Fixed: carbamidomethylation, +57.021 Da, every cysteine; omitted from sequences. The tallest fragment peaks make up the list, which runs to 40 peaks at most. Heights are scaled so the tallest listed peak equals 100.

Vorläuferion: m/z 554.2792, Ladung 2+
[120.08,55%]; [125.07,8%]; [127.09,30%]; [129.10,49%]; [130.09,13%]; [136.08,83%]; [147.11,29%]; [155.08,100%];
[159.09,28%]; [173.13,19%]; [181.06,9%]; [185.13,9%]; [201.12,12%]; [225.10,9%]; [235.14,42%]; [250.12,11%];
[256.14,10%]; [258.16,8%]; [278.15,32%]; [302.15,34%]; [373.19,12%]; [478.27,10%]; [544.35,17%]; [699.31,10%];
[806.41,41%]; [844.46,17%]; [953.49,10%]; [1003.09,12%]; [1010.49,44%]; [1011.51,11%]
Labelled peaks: 120.08: F immonium; 127.09: a2; 129.10: y1-H2O; 130.09: y1-NH3; 147.11: y1; 155.08: b2; 173.13: SL-CO internal; 201.12: SL internal; 278.15: y2; 302.15: b3; 373.19: b4; 478.27: y4; 699.31: b7-H2O; 806.41: y7; 953.49: y8; 1010.49: y9
Call: PGFAEQSLMK
Estimated probability: 0.99
Also possible: none
Formula: C49H78N12O15S
Calculated monoisotopic mass: 1106.5430 Da
Precursor mass error: +0.7 ppm
Bonds covered: 7 of 9
Organism: Homo sapiens
Precursor neutral mass: 1106.544 Da
Residues whose order the peaks leave open: E5-Q6, S7-L8

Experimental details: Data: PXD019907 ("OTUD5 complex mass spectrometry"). Sample origin: Homo sapiens. Affinity purification of Flag-tagged OTUD5 from nuclear extracts of a stable Hep3B cell line to identify interacting proteins, in particular E3 ubiquitin ligases. Experimental condition: strain: Hep3B; material: nuclear extract; genotype: stable Flag-OTUD5 overexpression; treatment: bait: Flag-OTUD5; medium: DMEM with 10% FBS; extract: anti-Flag M2 immunoprecipitation. The proteins underwent trypsin digestion. Fragmentation was carried out by HCD, with Q Exactive HF as the instrument.